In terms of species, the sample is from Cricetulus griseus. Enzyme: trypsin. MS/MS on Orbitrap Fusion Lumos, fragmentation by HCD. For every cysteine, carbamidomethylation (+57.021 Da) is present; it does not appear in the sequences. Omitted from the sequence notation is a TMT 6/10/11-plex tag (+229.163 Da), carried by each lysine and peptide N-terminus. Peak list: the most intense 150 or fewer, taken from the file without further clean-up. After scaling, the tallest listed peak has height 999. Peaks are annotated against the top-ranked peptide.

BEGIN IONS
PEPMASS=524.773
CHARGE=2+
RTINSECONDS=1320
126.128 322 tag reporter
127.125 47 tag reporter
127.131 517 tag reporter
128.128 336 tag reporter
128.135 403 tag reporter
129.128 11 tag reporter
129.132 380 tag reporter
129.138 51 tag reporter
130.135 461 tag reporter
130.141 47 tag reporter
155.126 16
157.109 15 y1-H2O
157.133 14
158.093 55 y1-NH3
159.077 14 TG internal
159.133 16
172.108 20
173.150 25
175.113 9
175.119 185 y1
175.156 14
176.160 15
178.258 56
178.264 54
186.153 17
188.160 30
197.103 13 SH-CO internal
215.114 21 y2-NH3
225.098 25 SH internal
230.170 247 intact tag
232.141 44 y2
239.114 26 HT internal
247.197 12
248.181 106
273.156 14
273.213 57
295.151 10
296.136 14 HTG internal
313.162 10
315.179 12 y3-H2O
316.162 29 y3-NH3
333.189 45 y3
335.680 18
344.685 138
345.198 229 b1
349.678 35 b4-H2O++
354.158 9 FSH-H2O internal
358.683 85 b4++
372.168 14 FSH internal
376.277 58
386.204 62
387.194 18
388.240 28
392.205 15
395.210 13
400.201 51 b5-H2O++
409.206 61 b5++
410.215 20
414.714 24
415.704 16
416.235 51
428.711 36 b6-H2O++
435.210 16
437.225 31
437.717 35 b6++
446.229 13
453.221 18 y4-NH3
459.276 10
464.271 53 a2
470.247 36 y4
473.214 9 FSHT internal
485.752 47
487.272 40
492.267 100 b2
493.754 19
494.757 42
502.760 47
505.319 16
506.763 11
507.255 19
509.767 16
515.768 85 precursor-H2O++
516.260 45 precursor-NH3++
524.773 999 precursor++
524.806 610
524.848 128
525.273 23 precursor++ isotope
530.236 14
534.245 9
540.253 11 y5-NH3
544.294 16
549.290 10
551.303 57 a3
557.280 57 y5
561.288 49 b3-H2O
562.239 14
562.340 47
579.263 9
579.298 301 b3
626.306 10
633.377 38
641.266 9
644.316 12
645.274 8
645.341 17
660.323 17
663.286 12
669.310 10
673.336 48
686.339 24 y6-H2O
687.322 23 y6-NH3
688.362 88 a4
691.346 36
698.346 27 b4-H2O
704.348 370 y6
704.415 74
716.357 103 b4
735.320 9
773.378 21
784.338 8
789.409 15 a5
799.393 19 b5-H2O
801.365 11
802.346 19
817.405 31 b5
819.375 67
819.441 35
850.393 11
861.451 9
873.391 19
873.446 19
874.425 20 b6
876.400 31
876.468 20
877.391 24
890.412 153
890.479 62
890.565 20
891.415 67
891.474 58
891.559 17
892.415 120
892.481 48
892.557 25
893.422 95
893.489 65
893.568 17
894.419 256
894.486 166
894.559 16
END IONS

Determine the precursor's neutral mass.
Using (m/z − 1.00728) × 2, the mass is 1047.531 Da.

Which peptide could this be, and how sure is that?
1. DFSHTGR [firm, 99%]